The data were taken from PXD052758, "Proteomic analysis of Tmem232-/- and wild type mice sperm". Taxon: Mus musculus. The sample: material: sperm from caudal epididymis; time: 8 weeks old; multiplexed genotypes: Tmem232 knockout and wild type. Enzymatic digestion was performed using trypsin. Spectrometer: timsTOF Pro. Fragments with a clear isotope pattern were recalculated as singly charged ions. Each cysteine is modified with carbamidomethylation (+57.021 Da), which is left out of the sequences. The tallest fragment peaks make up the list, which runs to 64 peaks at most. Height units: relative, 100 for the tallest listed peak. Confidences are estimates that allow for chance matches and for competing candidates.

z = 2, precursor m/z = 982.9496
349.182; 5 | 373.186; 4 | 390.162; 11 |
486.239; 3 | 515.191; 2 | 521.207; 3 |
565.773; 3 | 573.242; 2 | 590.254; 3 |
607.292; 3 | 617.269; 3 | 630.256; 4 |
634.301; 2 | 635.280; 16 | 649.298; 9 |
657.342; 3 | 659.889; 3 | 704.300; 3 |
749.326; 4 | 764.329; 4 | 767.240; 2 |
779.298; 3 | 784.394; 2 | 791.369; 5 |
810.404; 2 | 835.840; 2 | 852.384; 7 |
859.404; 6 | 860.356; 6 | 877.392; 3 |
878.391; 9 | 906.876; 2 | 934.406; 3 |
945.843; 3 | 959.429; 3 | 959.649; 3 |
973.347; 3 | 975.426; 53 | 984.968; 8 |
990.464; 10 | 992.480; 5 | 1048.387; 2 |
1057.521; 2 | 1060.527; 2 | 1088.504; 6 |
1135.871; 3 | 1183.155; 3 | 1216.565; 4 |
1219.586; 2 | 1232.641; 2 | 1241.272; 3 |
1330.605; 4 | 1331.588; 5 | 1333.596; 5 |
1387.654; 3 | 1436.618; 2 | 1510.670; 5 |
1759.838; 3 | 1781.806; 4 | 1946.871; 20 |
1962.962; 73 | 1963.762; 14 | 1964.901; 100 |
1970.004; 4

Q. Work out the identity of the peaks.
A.
- y3 +SSR, 349.182
- y4 +H, 486.239
- y5 +Y, 649.298
- y6 +D, 764.329
- y8 +PN, 975.426
- y9 +I, 1088.504
- y10 +Q, 1216.565
- y11 +N[+0.9840], 1331.588
- b4, 521.207
- b5 +L, 634.301
- b6 +N[+0.9840], 749.326
- b7 +Q, 877.392
- b8 +I, 990.464
- b14²⁺, 852.384
- b5-NH3, 617.269
- b7-NH3, 860.356
- internal-QML, 373.186

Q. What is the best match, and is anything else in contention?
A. FNQMLN[+0.9840]QIPNDYHSSR (confidence 0.90)

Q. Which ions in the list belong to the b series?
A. b4, b5, b6, b7, b8 and b14.

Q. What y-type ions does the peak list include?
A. y3, y4, y5, y6, y8, y9, y10 and y11.